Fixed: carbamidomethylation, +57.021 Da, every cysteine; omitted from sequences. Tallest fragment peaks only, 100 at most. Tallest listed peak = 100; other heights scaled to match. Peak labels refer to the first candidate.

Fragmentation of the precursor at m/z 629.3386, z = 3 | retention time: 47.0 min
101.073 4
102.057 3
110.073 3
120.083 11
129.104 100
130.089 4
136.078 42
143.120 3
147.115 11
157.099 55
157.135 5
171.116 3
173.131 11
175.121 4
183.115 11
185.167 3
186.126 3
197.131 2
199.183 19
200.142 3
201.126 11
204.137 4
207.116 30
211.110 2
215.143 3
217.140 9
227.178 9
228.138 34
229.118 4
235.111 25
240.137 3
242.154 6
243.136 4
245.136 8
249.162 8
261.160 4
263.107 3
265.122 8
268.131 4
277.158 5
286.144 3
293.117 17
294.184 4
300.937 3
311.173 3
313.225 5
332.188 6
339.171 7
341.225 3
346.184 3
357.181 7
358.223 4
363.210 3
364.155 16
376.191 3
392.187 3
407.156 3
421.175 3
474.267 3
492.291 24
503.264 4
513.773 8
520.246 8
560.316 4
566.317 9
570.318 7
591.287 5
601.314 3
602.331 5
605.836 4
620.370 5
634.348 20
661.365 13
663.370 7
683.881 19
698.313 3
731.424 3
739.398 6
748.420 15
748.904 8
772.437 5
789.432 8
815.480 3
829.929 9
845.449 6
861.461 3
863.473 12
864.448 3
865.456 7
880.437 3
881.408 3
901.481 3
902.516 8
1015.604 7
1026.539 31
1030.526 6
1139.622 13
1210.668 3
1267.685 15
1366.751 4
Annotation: y(1) +K = 147.115 | y(2) +F = 294.184 | y(4) +PT = 492.291 | y(7) +DQK = 863.473 | y(8) +Y = 1026.539 | y(8) 2+ = 513.773 | y(9) +I = 1139.622 | y(9) 2+ = 570.318 | y(10) +A = 1210.668 | y(10) 2+ = 605.836 | y(11) +G = 1267.685 | y(11) 2+ = 634.348 | y(12) +V = 1366.751 | y(12) 2+ = 683.881 | y(14) 2+ +YE = 829.929 | y(15) 2+ +A = 865.456 | b(2) +GV = 157.099 | b(3) +A = 228.138 | b(5) +YE = 520.246 | y(1)-NH3 = 130.089 | y(2)-NH3 = 277.158 | y(6)-NH3 = 731.424 | y(13)-H2O 2+ = 739.398 | a(2) = 129.104 | a(3) = 200.142 | int VA-CO = 143.120 | int VA = 171.116 | int AY-CO = 207.116 | int AY = 235.111 | int GAI = 242.154 | int YE-CO = 265.122 | int EVG-H2O = 268.131 | int EVG = 286.144 | int YE = 293.117 | int VGAI = 341.225 | int PTF = 346.184 | int EVGA = 357.181 | int AYE = 364.155 | int YEV = 392.187 | imm. Q = 101.073 | imm. E = 102.057 | imm. F = 120.083 | imm. Y = 136.078
Assignment: GVAYEVGAIYDQKPTFK - secure
PTMs: none
Chemical formula: C88H132N20O26
Calculated monoisotopic mass: 1884.9622 Da
Intensity explained: 66%
Bond coverage: 11 of 16
Taxon: Carnobacterium divergens
Order not fixed by the main ion series: G1-V2, Y4-E5, D11-K13, P14-T15
Likely co-fragmented peptide: LLEEGLVADAAR (2+), giving y(1) = 175.121 | b(2) = 227.178 | y(5) = 503.264 | y(6) = 602.331 | y(8) = 772.437 | y(9) = 901.481 | y(10) = 1030.526

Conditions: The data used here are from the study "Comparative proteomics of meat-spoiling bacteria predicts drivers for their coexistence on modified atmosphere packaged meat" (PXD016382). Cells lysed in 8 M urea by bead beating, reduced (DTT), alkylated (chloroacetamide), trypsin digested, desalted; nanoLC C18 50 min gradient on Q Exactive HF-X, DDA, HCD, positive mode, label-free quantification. Sample details: material: bacterial cells; medium: meat simulation medium; time: exponential growth phase. Proteolysis: trypsin. MS instrument: Q Exactive HF-X | fragmentation: HCD.